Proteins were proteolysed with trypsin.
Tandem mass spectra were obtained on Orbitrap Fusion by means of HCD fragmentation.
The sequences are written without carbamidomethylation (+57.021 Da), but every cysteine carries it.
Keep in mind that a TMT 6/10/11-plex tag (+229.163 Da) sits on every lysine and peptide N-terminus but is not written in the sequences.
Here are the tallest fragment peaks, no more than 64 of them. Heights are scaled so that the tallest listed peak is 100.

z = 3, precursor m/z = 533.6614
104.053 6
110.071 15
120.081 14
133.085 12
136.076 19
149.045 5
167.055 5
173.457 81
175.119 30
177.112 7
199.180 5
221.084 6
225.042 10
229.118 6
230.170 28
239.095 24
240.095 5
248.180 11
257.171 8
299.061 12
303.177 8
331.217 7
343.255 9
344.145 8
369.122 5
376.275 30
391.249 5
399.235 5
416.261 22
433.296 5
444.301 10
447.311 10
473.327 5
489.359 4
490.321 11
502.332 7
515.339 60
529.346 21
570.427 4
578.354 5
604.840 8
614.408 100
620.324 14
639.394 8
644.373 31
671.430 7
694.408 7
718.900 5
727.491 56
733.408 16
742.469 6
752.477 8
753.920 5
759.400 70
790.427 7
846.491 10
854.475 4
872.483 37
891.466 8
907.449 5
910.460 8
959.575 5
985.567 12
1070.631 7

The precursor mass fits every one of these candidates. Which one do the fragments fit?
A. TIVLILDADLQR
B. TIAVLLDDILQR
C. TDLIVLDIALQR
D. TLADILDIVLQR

B

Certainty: 0.99
Interpreted peaks:
ion	m/z
b4	614.408
y6	759.400
b3	515.339
b5	727.491
y7	872.483
y5	644.373
y1	175.119
tag ion	230.170
y3	416.261
y4	529.346
y8	985.567
b2	444.301
y2	303.177
internal-LDD	344.145
b1	331.217
b8	1070.631
internal-LD	229.118
y3-NH3	399.235
y7-H2O	854.475